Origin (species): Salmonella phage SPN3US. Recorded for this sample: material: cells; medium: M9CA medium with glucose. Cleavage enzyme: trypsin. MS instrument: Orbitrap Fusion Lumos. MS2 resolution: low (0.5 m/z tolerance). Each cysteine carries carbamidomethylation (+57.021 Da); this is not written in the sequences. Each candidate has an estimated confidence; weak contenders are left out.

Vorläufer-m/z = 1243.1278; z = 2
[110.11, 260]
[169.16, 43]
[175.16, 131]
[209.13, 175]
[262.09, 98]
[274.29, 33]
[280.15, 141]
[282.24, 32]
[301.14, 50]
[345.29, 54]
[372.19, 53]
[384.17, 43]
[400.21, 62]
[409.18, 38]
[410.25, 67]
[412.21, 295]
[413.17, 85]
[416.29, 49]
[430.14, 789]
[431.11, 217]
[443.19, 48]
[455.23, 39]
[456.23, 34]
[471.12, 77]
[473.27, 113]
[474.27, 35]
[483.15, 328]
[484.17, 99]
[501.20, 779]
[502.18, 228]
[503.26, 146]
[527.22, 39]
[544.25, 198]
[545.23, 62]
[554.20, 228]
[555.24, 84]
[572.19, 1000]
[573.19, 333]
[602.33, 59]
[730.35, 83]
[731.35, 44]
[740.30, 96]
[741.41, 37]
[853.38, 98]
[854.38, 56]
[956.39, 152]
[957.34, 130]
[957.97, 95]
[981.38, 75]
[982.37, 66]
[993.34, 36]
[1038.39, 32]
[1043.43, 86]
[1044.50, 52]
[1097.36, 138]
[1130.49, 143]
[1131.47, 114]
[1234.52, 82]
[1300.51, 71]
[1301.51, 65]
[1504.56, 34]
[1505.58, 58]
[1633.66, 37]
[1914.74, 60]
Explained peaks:
- imm. H, 110.11
- y1, 175.16
- y2, 274.29
- y3, 345.29
- b3-H2O, 412.21
- b3-H2O iso1, 413.17
- y4, 416.29
- b3, 430.14
- b3 iso1, 431.11
- a4, 473.27
- b4-H2O, 483.15
- b4-H2O iso1, 484.17
- b4, 501.20
- b4 iso1, 502.18
- y5, 503.26
- a5, 544.25
- b5-H2O, 554.20
- b5-H2O iso1, 555.24
- b5, 572.19
- b5 iso1, 573.19
- y6, 602.33
- y7, 730.35
- y7 iso1, 731.35
- b7, 740.30
- b7 iso1, 741.41
- b8, 853.38
- b8 iso1, 854.38
- y9, 956.39
- y19++, 957.97
- b9, 981.38
- b10, 1038.39
- y10, 1043.43
- y10 iso1, 1044.50
- y11, 1130.49
- y11 iso1, 1131.47
- y13, 1300.51
- y13 iso1, 1301.51
ID: EYHAAPALQGFGISSPEQVSAAVR (prob. 99%)
Theoretical neutral mass: 2484.2397 Da
Error: +0.5 ppm